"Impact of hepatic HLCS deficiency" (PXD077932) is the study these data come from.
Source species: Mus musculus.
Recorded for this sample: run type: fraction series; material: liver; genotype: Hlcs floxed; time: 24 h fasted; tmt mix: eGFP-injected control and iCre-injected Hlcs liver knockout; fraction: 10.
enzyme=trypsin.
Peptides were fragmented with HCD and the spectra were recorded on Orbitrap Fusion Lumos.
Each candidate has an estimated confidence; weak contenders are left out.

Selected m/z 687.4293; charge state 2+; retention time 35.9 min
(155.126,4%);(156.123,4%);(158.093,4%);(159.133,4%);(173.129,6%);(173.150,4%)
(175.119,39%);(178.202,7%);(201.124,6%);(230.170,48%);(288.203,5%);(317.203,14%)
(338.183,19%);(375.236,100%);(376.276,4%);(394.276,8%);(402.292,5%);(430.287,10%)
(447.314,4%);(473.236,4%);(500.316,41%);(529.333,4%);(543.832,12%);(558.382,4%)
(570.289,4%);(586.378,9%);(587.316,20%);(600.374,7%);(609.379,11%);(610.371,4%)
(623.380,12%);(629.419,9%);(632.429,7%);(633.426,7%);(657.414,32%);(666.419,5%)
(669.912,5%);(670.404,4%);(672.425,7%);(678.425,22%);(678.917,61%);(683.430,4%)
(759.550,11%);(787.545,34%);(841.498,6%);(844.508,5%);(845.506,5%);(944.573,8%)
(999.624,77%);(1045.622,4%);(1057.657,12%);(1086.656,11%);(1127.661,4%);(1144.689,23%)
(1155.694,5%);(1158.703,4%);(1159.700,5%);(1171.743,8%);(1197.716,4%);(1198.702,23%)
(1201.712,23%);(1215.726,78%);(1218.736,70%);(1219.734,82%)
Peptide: [TMT6plex]-SLK[TMT6plex]PDSIR [0.99]
Monoisotopic mass: 1372.8444 Da
Error: -0.3 ppm
Matched intensity: 52%
Bond coverage: 6 of 7
From protein: Aflatoxin B1 aldehyde reductase member 2 (Akr7a2, Q8CG76)
Residues: 121-128
Species: Mus musculus
Order not fixed by the main ion series: P4-D5
Assignments: 158.093: y1-NH3; 173.129: int. SI-CO; 175.119: y1; 201.124: int. SI; 230.170: whole tag; 288.203: y2; 317.203: b1; 375.236: y3; 402.292: a2; 430.287: b2; 473.236: y4-NH3; 500.316: b5++; 529.333: y7++; 543.832: b6++; 570.289: y5-NH3; 587.316: y5; 600.374: b7++; 678.425: precursor-H2O++; 678.917: precursor-NH3++; 683.430: int. LK[TMT6plex]PD; 759.550: a3; 787.545: b3; 944.573: y6; 999.624: b5; 1057.657: y7; 1086.656: b6